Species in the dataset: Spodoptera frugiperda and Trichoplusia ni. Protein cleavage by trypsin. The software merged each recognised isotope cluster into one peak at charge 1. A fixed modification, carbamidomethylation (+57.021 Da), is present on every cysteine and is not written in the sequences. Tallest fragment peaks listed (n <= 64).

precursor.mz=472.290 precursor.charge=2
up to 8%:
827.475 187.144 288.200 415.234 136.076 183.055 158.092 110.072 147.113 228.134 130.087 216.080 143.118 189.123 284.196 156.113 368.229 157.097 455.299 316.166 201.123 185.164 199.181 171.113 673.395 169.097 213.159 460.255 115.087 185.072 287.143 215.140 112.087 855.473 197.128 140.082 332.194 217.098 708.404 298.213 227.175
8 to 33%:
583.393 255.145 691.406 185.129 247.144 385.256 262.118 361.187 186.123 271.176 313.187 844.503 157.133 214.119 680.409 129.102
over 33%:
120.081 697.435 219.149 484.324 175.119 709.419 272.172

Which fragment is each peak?
175.119 is y1; 272.172 is y2; 385.256 is y3; 484.324 is y4; 583.393 is y5; 697.435 is y6; 844.503 is y7; 247.144 is b2; 361.187 is b3; 460.255 is b4; 158.092 is y1-NH3; 255.145 is y2-NH3; 368.229 is y3-NH3; 680.409 is y6-NH3; 827.475 is y7-NH3; 219.149 is a2; 185.164 is VI-CO internal; 186.123 is NV-CO internal; 213.159 is VI internal; 214.119 is NV internal; 262.118 is FN internal; 313.187 is NVV internal; 112.087 is imm. R-NH3; 120.081 is imm. F

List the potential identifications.
VFNVVIPR
Probability: 99%

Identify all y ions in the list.
y1, y2, y3, y4, y5, y6 and y7.